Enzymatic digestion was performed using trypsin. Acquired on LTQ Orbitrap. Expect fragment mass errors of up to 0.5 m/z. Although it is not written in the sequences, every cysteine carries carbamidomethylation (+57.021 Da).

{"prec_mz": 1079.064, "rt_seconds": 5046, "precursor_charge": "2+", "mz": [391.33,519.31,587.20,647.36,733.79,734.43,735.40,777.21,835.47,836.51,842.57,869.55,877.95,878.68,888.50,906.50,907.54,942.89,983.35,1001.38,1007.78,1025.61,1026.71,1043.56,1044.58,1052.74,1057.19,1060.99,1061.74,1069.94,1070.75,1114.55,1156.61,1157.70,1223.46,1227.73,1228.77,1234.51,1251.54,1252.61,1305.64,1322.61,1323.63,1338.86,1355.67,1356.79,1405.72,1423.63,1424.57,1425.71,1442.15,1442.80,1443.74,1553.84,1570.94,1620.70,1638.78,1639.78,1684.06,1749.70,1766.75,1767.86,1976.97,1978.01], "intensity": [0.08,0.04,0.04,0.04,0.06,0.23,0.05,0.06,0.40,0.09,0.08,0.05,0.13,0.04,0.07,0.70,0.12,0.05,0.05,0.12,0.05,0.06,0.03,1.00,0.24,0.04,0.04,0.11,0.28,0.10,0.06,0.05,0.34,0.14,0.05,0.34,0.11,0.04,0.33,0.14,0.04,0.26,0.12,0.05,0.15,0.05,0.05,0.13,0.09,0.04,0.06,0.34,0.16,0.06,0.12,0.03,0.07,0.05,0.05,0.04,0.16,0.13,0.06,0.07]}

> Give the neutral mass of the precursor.
The m/z less the proton mass (1.00728), all multiplied by 2, is 2156.113 Da.

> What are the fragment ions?
y3: 391.33
y4: 519.31
b6: 587.20
y5: 647.36
y6: 734.43
y6 isotope: 735.40
y7: 835.47
y7 isotope: 836.51
y15++: 842.57
y16++: 877.95
y8-H2O: 888.50
y8: 906.50
y8 isotope: 907.54
b10-H2O: 983.35
b10: 1001.38
y9-H2O: 1025.61
y9-H2O isotope: 1026.71
y9: 1043.56
y9 isotope: 1044.58
p-H2O++: 1069.94
b11: 1114.55
y10: 1156.61
y10 isotope: 1157.70
y11: 1227.73
y11 isotope: 1228.77
b12-NH3: 1234.51
b12: 1251.54
b12 isotope: 1252.61
b13-NH3: 1305.64
b13: 1322.61
b13 isotope: 1323.63
y12: 1355.67
y12 isotope: 1356.79
b14-H2O: 1405.72
b14: 1423.63
b14 isotope: 1424.57
y13: 1442.80
y13 isotope: 1443.74
y14-NH3: 1553.84
y14: 1570.94
b16-H2O: 1620.70
b16: 1638.78
b16 isotope: 1639.78
b17-NH3: 1749.70
b17: 1766.75
b17 isotope: 1767.86
b19: 1976.97
b19 isotope: 1978.01

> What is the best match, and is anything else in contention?
AAMEALQSQALHATSQQPLR(+6)
ID confidence: very high, 99%

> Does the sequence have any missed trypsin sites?
Count: 0.

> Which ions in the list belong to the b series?
b6, b10, b11, b12, b13, b14, b16, b17 and b19.

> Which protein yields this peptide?
Septin-8 (Septin8, Q8CHH9), residues 403 to 422.

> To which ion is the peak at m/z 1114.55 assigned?
Ion b11 is the peak at m/z 1114.55: the first 11 residues (AAMEALQSQAL), charge 1+.